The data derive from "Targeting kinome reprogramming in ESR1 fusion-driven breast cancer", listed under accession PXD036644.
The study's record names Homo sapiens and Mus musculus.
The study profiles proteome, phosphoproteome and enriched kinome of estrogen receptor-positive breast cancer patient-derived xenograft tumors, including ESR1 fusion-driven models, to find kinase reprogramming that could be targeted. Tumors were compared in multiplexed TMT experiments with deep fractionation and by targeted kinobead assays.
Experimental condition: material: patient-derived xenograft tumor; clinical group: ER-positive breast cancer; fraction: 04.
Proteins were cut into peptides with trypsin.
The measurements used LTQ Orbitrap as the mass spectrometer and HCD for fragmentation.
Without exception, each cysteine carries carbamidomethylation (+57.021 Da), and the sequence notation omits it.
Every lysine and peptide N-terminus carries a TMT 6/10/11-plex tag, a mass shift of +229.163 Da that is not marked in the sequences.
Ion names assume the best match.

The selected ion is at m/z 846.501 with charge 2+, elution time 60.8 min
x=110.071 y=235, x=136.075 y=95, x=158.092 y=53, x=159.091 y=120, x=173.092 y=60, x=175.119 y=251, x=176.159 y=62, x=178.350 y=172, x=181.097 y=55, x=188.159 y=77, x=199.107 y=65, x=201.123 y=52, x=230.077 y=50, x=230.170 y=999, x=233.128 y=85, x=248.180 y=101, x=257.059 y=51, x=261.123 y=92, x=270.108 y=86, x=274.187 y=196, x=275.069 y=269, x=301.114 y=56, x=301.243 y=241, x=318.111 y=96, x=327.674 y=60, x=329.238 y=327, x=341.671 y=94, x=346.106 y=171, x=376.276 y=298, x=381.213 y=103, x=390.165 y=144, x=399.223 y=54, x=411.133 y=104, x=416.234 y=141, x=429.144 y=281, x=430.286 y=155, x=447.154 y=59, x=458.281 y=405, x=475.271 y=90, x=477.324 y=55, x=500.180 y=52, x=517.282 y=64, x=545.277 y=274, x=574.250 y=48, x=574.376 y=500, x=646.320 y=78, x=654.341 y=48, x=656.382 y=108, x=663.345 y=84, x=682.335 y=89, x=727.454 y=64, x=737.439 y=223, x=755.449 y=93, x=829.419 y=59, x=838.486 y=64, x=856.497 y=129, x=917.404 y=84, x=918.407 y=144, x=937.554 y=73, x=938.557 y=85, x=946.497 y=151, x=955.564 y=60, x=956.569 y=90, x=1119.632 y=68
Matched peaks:
376.276: y1
477.324: y2
574.376: y3
737.439: y4
937.554: y6
329.238: b1
458.281: b2
656.382: b4
755.449: b5
856.497: b6
955.564: b7
838.486: b6-H2O
301.243: a1
430.286: a2
727.454: a5
399.223: int. PTVT
136.075: imm Y
230.170: cleaved tag
938.557: y6 M+1
Proposed sequence: VEPTVTVYPTK 0.99
Modifications: only the fixed ones; Bond coverage: 9 of 10; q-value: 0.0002; Residues the ladder does not order: P3-T4